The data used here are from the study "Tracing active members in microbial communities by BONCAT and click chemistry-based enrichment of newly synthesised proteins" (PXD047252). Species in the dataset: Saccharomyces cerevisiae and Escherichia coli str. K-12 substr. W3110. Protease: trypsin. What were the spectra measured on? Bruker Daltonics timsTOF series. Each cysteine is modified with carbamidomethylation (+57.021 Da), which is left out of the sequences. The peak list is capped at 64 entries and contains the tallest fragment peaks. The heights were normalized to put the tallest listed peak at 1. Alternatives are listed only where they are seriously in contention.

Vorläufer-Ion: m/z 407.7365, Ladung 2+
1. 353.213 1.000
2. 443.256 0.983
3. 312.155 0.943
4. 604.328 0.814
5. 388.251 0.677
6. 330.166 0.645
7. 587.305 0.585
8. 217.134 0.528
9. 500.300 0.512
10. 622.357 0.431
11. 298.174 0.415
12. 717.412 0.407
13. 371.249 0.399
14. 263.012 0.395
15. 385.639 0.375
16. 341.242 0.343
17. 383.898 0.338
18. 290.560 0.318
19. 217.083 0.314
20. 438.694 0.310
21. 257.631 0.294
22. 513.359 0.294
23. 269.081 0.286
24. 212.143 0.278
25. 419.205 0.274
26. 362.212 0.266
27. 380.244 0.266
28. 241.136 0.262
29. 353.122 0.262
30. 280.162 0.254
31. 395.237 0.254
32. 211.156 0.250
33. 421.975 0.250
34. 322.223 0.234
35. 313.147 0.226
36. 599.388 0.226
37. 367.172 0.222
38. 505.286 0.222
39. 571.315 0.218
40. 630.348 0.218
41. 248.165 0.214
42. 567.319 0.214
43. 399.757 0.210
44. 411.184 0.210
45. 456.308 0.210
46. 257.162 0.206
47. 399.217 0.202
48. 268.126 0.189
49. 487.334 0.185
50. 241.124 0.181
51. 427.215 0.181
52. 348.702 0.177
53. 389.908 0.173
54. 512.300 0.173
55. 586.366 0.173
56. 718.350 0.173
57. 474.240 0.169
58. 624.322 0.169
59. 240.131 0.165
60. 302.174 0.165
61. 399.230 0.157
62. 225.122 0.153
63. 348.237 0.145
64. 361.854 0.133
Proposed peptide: PLSELQK - fairly high
Molecular formula: C36H63N9O12; Calculated mass: 813.4596 Da; Precursor error: -1.4 ppm; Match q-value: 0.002; Source protein: Argininosuccinate lyase (argH, P11447); Location: 406-412; Organism: Escherichia coli; Stretches of unproven order: L5-K7
Peak assignments: 388.25 is y3; 604.33 is y5; 717.41 is y6; 298.17 is b3; 427.22 is b4; 587.31 is y5-NH3; 280.16 is b3-H2O; 399.22 is parent-NH3²⁺